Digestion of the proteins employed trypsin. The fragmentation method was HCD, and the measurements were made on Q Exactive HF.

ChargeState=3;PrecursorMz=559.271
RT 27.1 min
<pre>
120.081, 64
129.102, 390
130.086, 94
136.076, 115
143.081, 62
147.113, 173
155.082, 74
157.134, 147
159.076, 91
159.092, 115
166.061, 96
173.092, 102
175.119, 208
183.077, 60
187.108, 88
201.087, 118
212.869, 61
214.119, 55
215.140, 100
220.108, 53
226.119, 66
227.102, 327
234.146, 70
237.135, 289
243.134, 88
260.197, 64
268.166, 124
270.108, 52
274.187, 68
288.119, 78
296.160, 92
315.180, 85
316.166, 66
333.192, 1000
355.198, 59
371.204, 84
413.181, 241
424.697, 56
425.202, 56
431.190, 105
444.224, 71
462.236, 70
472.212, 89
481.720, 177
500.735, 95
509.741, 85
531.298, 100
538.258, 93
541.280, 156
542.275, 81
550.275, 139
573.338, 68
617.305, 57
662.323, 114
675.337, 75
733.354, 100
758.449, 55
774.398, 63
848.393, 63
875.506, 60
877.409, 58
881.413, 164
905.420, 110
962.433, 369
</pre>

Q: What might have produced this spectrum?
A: EAIESAIGGN(deam)AYQHSK
P(correct): 98%

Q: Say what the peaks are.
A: 129.10 [y1-H2O] | 130.09 [y1-NH3] | 136.08 [immonium Y] | 147.11 [y1] | 173.09 [a2] | 183.08 [b2-H2O] | 201.09 [b2] | 234.15 [y2] | 270.11 [int ESA-H2O] | 288.12 [int ESA] | 296.16 [b3-H2O] | 371.20 [y3] | 424.70 [y7^2+] | 425.20 [b4-H2O] | 481.72 [y9^2+] | 538.26 [y10^2+] | 617.31 [y12^2+] | 662.32 [y5] | 733.35 [y6] | 848.39 [y7] | 905.42 [y8] | 962.43 [y9]

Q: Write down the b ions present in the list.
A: b2.

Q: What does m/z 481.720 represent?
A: Ion: y9^2+. m/z: 481.720. Corresponds to the last 9 residues (GGNAYQHSK), charge 2+.

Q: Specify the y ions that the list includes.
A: y1, y2, y3, y5, y6, y7, y8, y9, y10 and y12.

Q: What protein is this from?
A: Dynein light chain Tctex-type 1 (DYNLT1, P63172), residues 23 to 38.